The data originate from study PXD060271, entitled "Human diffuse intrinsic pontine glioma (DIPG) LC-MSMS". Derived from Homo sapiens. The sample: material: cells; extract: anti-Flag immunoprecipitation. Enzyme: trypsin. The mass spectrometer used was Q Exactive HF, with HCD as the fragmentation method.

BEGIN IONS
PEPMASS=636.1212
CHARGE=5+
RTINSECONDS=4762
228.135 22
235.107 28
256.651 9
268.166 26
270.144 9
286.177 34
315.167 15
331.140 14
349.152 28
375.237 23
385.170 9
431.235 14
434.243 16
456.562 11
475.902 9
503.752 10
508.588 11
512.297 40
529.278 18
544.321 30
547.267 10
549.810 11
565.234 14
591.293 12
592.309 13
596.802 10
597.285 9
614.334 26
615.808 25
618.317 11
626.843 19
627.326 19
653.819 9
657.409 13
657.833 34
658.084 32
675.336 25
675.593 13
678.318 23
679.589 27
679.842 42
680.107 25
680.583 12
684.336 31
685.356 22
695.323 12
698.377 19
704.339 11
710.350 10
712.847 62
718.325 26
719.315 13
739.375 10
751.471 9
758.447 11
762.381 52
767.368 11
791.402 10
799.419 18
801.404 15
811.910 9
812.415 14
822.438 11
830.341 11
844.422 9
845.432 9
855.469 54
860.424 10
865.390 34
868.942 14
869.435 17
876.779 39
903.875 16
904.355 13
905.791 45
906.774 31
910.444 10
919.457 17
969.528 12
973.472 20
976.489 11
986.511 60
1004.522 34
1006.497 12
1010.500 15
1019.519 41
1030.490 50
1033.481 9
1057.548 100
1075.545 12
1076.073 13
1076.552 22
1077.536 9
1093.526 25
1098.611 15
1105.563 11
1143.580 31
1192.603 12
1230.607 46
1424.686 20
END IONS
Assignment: FSNISPENHISLTNVVGHSLGC[+71.0371]TWHSLR (0.90)
Molecular formula: C139H214N42O42S | Explained intensity: 42% | Backbone bonds with an ion: 23 of 27 | Measured neutral mass: 3175.570 Da | Stretches of unproven order: N8-H9, S11-L12, S26-R28
Ions assigned: 235.107 [b2]; 256.651 [y4++]; 315.167 [int(SNI)]; 331.140 [b3-H2O]; 349.152 [b3]; 375.237 [y3]; 456.562 [y11+++]; 508.588 [y13+++]; 512.297 [y4]; 591.293 [int(PENHI)]; 615.808 [y10++]; 675.336 [y11-H2O++]; 678.318 [int(PENHIS)]; 684.336 [y11++]; 698.377 [y5]; 704.339 [y12-NH3++]; 712.847 [y12++]; 762.381 [y13++]; 799.419 [y6]; 801.404 [y21+++]; 811.910 [y14++]; 812.415 [y14++ M+1]; 844.422 [y22+++]; 860.424 [y15-NH3++]; 868.942 [y15++]; 876.779 [y23+++]; 905.791 [y24+++]; 910.444 [y16-H2O++]; 919.457 [y16++]; 973.472 [y7]; 1010.500 [y27+++]; 1019.519 [y18++]; 1030.490 [y8]; 1076.073 [y19++]; 1143.580 [y9]; 1192.603 [y21-H2O++]; 1230.607 [y10]; 1424.686 [y12]